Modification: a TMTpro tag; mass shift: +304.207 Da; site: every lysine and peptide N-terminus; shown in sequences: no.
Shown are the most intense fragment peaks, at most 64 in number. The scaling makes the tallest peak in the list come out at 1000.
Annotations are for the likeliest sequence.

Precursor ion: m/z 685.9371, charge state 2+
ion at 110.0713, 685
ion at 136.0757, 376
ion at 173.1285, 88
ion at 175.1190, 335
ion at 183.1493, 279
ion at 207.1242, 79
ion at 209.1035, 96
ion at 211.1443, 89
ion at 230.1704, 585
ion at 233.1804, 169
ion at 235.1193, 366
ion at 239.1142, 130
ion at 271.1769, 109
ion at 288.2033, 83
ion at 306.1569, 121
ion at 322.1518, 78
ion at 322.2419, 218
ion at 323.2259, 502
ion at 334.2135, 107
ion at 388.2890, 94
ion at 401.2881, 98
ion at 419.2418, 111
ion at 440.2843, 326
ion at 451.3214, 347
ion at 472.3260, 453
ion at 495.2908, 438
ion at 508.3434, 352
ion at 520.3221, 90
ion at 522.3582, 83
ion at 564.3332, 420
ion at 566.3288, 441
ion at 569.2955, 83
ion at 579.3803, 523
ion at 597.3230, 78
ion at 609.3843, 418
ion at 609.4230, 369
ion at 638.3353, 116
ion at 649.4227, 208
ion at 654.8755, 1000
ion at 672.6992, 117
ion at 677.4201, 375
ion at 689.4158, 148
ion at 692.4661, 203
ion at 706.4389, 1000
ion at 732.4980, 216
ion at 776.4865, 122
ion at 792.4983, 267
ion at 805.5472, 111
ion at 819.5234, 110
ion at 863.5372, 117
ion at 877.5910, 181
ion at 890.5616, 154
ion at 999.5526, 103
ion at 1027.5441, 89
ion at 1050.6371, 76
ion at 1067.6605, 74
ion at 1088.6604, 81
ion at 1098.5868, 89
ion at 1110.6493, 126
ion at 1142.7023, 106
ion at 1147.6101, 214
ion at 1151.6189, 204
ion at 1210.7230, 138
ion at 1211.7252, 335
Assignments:
y1: 451.3214
b1: 495.2908
y2: 508.3434
b2: 566.3288
y3: 579.3803
prec-NH3²⁺: 677.4201
y4: 692.4661
b4: 792.4983
y5: 805.5472
b5: 863.5372
Likeliest peptide: W(kyn)ALIAGK
Assignment confidence: 90%
Molecular formula: C52[13C]14H109N11[15N]4O15
Explained intensity: 21%
Backbone bonds with an ion: 6 of 6
Species: Mus musculus
Precursor neutral mass: 1369.860 Da
Order not shown by the fragments: none

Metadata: Source organism: Mus musculus. Conditions of this sample: strain: C57BL/6J; genotype: wild type; mixed in run: ages 6, 15, 24 and 30 months. Proteins were digested with trypsin. The instrument used was Orbitrap Fusion Lumos.